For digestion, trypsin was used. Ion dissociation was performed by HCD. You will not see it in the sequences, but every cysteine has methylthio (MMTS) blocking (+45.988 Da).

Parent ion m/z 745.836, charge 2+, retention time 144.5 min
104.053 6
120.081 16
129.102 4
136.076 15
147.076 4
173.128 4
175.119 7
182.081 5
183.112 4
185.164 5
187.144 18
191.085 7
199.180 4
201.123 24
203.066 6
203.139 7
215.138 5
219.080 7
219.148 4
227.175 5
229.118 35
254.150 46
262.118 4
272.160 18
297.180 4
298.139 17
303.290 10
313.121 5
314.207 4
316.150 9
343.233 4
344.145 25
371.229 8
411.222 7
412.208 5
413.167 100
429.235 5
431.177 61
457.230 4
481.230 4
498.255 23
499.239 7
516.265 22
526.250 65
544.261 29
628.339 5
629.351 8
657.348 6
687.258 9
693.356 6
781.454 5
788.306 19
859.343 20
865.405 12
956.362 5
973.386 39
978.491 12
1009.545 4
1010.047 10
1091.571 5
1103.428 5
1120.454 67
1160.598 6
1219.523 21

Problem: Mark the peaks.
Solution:
ion	m/z
y1	175.12
y5	687.26
y6	788.31
y7	859.34
y8	973.39
y9	1120.45
y10	1219.52
b3	272.16
b4	371.23
y8-NH3	956.36
y9-NH3	1103.43
b3-H2O	254.15
a4	343.23
int(TIV)	314.21
immonium F	120.08

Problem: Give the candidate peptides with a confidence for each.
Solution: GTIVFNATSEFCR (very likely)

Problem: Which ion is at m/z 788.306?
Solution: m/z: 788.306 | Ion: y6 | Description: the last 6 residues (TSEFCR), charge 1+

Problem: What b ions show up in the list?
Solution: b3 and b4.

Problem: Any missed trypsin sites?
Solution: Zero.